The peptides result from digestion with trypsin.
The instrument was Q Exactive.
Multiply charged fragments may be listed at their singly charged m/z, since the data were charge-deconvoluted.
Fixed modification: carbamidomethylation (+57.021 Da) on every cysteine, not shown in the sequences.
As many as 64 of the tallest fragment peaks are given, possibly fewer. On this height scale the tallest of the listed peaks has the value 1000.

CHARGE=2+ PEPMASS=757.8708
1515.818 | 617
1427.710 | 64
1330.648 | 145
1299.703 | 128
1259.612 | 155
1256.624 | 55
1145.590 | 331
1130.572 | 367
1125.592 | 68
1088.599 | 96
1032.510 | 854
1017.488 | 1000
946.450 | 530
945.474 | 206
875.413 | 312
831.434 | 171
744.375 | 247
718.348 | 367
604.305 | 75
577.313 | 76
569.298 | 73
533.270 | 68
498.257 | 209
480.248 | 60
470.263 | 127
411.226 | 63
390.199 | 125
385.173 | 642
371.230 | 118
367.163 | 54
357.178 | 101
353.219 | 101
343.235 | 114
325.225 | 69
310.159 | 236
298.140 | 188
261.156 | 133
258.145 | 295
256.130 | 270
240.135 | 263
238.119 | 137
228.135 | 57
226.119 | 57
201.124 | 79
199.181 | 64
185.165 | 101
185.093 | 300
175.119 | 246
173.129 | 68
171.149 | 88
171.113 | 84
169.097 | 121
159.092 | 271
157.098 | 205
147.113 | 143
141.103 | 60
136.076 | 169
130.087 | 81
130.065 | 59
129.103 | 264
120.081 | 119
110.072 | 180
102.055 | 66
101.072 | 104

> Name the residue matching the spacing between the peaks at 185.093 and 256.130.
The step is 71.037; alanine (A) has residue mass 71.037 and matches it.

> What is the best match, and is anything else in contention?
SPAEIAAMK(+226.08)EGGK, probability 90%

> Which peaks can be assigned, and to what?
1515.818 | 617 [unknown]
1427.710 | 64 [y12]
1330.648 | 145 [y11]
1299.703 | 128 [unknown]
1259.612 | 155 [y10]
1256.624 | 55 [unknown]
1145.590 | 331 [unknown]
1130.572 | 367 [y9]
1125.592 | 68 [unknown]
1088.599 | 96 [unknown]
1032.510 | 854 [unknown]
1017.488 | 1000 [y8]
946.450 | 530 [y7]
945.474 | 206 [unknown]
875.413 | 312 [y6]
831.434 | 171 [unknown]
744.375 | 247 [y5]
718.348 | 367 [unknown]
604.305 | 75 [unknown]
577.313 | 76 [unknown]
569.298 | 73 [b6]
533.270 | 68 [unknown]
498.257 | 209 [b5]
480.248 | 60 [b5-H2O]
470.263 | 127 [a5]
411.226 | 63 [internal PAEI]
390.199 | 125 [y4]
385.173 | 642 [b4]
371.230 | 118 [unknown]
367.163 | 54 [b4-H2O]
357.178 | 101 [a4]
353.219 | 101 [unknown]
343.235 | 114 [unknown]
325.225 | 69 [unknown]
310.159 | 236 [unknown]
298.140 | 188 [internal PAE]
261.156 | 133 [y3]
258.145 | 295 [unknown]
256.130 | 270 [b3]
240.135 | 263 [unknown]
238.119 | 137 [b3-H2O]
228.135 | 57 [a3]
226.119 | 57 [unknown]
201.124 | 79 [unknown]
199.181 | 64 [unknown]
185.165 | 101 [unknown]
185.093 | 300 [b2]
175.119 | 246 [unknown]
173.129 | 68 [unknown]
171.149 | 88 [unknown]
171.113 | 84 [unknown]
169.097 | 121 [internal PA]
159.092 | 271 [unknown]
157.098 | 205 [a2]
147.113 | 143 [y1]
141.103 | 60 [internal PA-CO]
136.076 | 169 [unknown]
130.087 | 81 [y1-NH3]
130.065 | 59 [unknown]
129.103 | 264 [y1-H2O]
120.081 | 119 [unknown]
110.072 | 180 [unknown]
102.055 | 66 [imm(E)]
101.072 | 104 [unknown]

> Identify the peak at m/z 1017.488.
Peak m/z 1017.488 -> y8: the last 8 residues (AAMKEGGK), charge 1+.